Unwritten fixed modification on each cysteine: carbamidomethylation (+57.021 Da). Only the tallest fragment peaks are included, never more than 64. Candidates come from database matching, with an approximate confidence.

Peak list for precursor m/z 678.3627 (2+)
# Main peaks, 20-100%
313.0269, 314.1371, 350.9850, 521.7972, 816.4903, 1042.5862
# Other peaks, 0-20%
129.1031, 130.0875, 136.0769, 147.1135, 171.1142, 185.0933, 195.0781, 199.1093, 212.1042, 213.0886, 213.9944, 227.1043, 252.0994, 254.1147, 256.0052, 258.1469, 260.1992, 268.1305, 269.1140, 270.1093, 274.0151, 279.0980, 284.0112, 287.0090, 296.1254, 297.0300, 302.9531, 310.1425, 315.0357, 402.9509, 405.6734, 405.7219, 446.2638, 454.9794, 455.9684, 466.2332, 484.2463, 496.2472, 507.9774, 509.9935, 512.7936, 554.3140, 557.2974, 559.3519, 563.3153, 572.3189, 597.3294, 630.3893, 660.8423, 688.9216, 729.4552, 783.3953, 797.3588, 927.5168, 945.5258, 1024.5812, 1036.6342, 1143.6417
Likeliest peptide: N[Deamidated]PTPESVAIGELK (99%)
Calculated monoisotopic mass: 1354.6980 Da
Precursor mass error: +9.5 ppm
Matched intensity: 61%
Bond coverage: 10 of 12
Protein's organism: Homo sapiens
Precursor neutral mass: 1354.711 Da
Peaks accounted for:
* 147.1135 = y1
* 260.1992 = y2
* 446.2638 = y4
* 559.3519 = y5
* 630.3893 = y6
* 729.4552 = y7
* 816.4903 = y8
* 945.5258 = y9
* 1042.5862 = y10
* 521.7972 = y10(2+)
* 1143.6417 = y11
* 572.3189 = y11(2+)
* 213.0886 = b2
* 314.1371 = b3
* 129.1031 = y1-H2O
* 130.0875 = y1-NH3
* 927.5168 = y9-H2O
* 1024.5812 = y10-H2O
* 512.7936 = y10-H2O(2+)
* 563.3153 = y11-H2O(2+)
* 195.0781 = b2-H2O
* 296.1254 = b3-H2O
* 185.0933 = a2
* 171.1142 = internal VA
* 199.1093 = internal PT
* 227.1043 = internal PE
* 258.1469 = internal SVA
* 484.2463 = internal PESVA
* 597.3294 = internal PESVAI

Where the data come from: organism=Homo sapiens. For digestion, trypsin was used. The data were collected using HCD fragmentation.